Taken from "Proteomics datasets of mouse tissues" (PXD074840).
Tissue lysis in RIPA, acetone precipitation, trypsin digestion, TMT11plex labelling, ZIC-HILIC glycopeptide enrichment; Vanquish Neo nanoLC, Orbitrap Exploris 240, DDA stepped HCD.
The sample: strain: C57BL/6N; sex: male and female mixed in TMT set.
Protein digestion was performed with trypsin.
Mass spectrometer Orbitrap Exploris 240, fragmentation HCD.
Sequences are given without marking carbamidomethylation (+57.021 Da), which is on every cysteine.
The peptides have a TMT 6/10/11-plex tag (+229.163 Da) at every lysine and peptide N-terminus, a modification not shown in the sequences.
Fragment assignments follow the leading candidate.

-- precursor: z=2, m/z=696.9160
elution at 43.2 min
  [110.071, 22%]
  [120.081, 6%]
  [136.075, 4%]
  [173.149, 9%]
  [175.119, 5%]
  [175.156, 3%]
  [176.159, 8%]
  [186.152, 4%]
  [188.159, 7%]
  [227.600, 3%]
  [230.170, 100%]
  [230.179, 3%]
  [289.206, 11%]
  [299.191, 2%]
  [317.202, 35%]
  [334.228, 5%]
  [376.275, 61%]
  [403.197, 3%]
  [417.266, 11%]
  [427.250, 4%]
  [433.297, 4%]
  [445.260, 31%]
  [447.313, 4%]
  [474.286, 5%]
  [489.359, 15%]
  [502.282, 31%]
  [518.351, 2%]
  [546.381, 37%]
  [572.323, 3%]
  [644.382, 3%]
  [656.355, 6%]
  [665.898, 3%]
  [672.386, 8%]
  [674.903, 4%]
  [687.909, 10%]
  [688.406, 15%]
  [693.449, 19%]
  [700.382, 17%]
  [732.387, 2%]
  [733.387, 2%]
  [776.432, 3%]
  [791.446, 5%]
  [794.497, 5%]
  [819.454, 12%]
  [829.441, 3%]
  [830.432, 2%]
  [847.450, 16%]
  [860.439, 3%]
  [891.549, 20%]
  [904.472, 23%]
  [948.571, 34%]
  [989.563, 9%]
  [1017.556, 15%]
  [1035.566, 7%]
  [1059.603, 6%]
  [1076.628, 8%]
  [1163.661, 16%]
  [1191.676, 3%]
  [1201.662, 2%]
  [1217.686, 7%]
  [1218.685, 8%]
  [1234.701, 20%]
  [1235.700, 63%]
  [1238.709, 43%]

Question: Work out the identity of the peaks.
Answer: y1 (376.28) | y2 (489.36) | y3 (546.38) | y4 (693.45) | y5 (794.50) | y6 (891.55) | y7 (948.57) | y8 (1076.63) | b1 (317.20) | b2 (445.26) | b3 (502.28) | b5 (700.38) | b6 (847.45) | b7 (904.47) | b8 (1017.56) | y8-NH3 (1059.60) | b2-H2O (427.25) | b6-H2O (829.44) | b6-NH3 (830.43) | a1 (289.21) | a2 (417.27) | a3 (474.29) | a5 (672.39) | a6 (819.45) | a8 (989.56) | prec-H2O++ (687.91) | prec-NH3++ (688.41) | GPTF internal (403.20) | immonium F (120.08) | intact tag (230.17)

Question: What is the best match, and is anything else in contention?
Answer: SQGPTFGIK
Probability correct: 0.99
Alternative assignments: none in contention